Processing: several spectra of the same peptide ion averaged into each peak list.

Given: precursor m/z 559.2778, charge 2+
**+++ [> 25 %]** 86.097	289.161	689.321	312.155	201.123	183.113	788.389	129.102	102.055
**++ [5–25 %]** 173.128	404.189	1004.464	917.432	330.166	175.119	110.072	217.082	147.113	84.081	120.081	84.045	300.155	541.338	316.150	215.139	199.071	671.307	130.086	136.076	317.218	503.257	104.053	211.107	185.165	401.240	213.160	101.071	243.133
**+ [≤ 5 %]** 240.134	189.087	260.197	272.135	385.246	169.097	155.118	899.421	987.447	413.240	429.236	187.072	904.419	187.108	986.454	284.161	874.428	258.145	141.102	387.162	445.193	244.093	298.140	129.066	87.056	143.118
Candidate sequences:
1) LSEVEGVN[Deamidated]NR	0.98
Molecular formula: C45H76N14O19
Theoretical neutral mass: 1116.5411 Da
Intensity explained: 74%
Cleavages seen: 8 of 9
Source protein: Bifunctional protein GlmU (glmU, P0ACC7)
Location: 220-229
Species: Escherichia coli
Residues the ladder does not order: E5-G6
Fragment ions:
- 86.097: immonium L/I
- 289.161: y2
- 689.321: y6
- 312.155: b3-H2O
- 201.123: b2
- 183.113: b2-H2O
- 788.389: y7
- 102.055: immonium E
- 173.128: a2
- 404.189: y3
- 1004.464: y9
- 917.432: y8
- 330.166: b3
- 175.119: y1
- 217.082: int(SE)
- 84.045: immonium E-H2O
- 316.150: int(SEV)
- 199.071: int(SE-H2O)
- 671.307: y6-H2O
- 503.257: y4
- 401.240: a4
- 189.087: int(SE-CO)
- 272.135: y2-NH3
- 899.421: y8-H2O
- 429.236: b4
- 187.072: int(EG)
- 986.454: y9-H2O
- 387.162: y3-NH3
- 445.193: int(SEVE)
- 298.140: int(SEV-H2O)
- 87.056: immonium N

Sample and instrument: The sample is from Escherichia coli. MS2 fragmentation method: HCD.